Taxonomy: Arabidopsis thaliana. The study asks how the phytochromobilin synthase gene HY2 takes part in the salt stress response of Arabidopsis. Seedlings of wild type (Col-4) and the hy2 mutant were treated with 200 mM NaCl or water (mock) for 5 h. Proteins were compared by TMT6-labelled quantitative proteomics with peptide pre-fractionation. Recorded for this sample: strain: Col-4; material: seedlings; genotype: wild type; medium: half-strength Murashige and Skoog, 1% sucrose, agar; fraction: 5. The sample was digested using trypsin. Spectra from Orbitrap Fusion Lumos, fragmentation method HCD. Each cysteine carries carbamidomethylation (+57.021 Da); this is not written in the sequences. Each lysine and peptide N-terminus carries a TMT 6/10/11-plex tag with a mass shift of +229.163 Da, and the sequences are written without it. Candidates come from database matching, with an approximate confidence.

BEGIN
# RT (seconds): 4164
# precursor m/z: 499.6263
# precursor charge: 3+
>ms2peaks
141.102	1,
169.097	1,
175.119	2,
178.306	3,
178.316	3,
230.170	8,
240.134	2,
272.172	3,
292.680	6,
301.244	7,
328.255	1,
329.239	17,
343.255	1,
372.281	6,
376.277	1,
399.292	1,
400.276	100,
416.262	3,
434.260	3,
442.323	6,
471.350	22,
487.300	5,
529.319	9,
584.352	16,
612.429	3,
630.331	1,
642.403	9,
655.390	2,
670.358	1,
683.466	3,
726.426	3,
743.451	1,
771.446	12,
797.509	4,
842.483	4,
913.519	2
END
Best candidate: LADLEAAPAAVAR (0.99)
Mods: only the fixed ones
Chemical formula: C63[13C]4H114N17[15N]O20
Precursor mass error: +0.6 ppm
Intensity explained: 31%
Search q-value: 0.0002
Observed mass: 1495.857 Da
Annotation: y1 +R 175.119, y4 +AVA 416.262, y5 +A 487.300, y6 +P 584.352, y6²⁺ 292.680, y7 +A 655.390, y8 +A 726.426, b1 +L 343.255, b3 +AD 529.319, b4 +L 642.403, b5 +E 771.446, b6 +A 842.483, b7 +A 913.519, a5 743.451, AAP internal 240.134, intact tag 230.170